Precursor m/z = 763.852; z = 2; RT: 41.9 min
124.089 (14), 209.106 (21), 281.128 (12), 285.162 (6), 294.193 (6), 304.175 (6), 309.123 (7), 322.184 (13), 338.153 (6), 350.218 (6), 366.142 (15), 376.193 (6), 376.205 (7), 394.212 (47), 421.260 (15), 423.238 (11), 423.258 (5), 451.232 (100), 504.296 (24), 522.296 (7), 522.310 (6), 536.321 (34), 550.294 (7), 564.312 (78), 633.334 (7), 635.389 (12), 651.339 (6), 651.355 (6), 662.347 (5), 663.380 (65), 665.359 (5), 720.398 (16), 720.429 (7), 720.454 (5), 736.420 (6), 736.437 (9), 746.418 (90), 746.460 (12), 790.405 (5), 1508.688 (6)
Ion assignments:
790.405 → y6
Proposed peptide: EEYEWKETARW
Chance of being right: 60%
Other contenders: none found
Observed mass: 1525.689 Da

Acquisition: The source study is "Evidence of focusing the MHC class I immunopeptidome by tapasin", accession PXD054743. The sample material stems from Homo sapiens. The study asks whether the peptide-editing chaperone tapasin focuses the MHC class I peptide repertoire toward high-affinity ligands. MHC class I peptides were eluted from 721.220 cells engineered to express tapasin and one of three closely related allomorphs: HLA-B*44:02 (tapasin dependent), HLA-B*44:05 (tapasin independent) or HLA-B*44:05 W147A (tapasin dependent). The peptides of each line were fractionated into pools and analysed by mass spectrometry. Conditions of this sample: strain: LCL 721.220; material: B-lymphoblast cell line; genotype: HLA-B*44:02 with tapasin; extract: MHC class I immunoaffinity purified peptides, acid eluted; fraction: 8. Was there a digestion step? No, the peptides were measured without protease treatment. Run on TripleTOF 5600.